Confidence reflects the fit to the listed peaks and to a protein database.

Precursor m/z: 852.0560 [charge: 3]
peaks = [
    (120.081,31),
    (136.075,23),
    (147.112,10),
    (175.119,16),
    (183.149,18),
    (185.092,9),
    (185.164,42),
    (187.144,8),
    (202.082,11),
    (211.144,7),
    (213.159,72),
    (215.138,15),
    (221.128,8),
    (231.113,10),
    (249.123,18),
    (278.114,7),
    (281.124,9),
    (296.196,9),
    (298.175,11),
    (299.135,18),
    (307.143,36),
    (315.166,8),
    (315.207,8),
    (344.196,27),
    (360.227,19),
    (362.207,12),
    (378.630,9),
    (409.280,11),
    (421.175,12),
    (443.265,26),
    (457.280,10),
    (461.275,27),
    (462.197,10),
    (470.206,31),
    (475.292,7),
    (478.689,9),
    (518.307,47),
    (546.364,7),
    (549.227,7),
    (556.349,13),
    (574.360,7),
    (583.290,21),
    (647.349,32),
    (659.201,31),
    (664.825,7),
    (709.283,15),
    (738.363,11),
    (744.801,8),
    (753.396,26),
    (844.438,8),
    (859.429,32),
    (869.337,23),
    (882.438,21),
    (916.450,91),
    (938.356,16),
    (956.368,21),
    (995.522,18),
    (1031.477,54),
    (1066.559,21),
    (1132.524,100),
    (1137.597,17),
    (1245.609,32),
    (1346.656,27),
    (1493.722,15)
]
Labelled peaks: 136.075: Y immonium, 147.112: y1, 281.124: internal-PSN-H2O, 298.175: internal-PIS, 299.135: internal-PSN, 307.143: y2, 378.630: b7++, 462.197: internal-PSNY, 470.206: y3, 478.689: b9++, 583.290: y4, 659.201: b6, 709.283: b13++, 744.801: b14++, 753.396: y6, 869.337: b8, 882.438: y7, 938.356: b9-H2O, 956.368: b9, 995.522: y8, 1066.559: y9, 1137.597: y10
Ranking:
1. C(+57.02)SHGGC(+57.02)PISPSNYAALEGILYC(+57.02)K (very high, 99%)
Calculated mass: 2553.1451 Da
Explained intensity: 30%
Cleavages seen: 13 of 22
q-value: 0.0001

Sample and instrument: Origin (species): Arabidopsis thaliana. Conditions of this sample: material: anthers; time: flower stage 12-15; genotype: QQS overexpression (35S:QQS-Flag); extract: anti-FLAG immunoprecipitation. The proteins underwent trypsin digestion. Mass spectrometer LTQ, fragmentation HCD.